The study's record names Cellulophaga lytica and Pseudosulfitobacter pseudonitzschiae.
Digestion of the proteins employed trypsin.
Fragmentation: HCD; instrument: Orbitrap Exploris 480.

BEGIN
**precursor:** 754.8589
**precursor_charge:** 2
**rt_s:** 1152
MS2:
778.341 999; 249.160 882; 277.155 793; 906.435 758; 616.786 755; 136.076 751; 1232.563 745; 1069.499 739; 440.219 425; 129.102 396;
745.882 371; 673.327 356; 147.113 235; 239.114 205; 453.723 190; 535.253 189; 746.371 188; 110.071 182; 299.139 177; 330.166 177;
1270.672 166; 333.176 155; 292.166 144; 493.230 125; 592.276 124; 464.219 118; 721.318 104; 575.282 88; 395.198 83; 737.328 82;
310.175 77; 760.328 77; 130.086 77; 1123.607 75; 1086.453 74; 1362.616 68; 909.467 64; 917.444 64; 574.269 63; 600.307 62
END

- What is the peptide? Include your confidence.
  {"YLYYKGEQMGEK": "very strong"}

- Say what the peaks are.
  y7 (778.341) | a2 (249.160) | b2 (277.155) | y8 (906.435) | y10^2 (616.786) | imm(Y) (136.076) | y10 (1232.563) | y9 (1069.499) | b3 (440.219) | y1-H2O (129.102) | y11^2 (673.327) | y1 (147.113) | y8^2 (453.723) | y9^2 (535.253) | y3 (333.176) | int. YK (292.166) | y5 (592.276) | y4 (464.219) | y6 (721.318) | y7-H2O (760.328) | y1-NH3 (130.086) | b11 (1362.616) | b7 (917.444) | y5-H2O (574.269)

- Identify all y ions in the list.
  y1, y3, y4, y5, y6, y7, y8, y9, y10 and y11.

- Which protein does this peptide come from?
  Glycosyl hydrolase family 32 domain protein (Celly_0406, F0RIB5, Cellulophaga lytica), residues 263 to 274.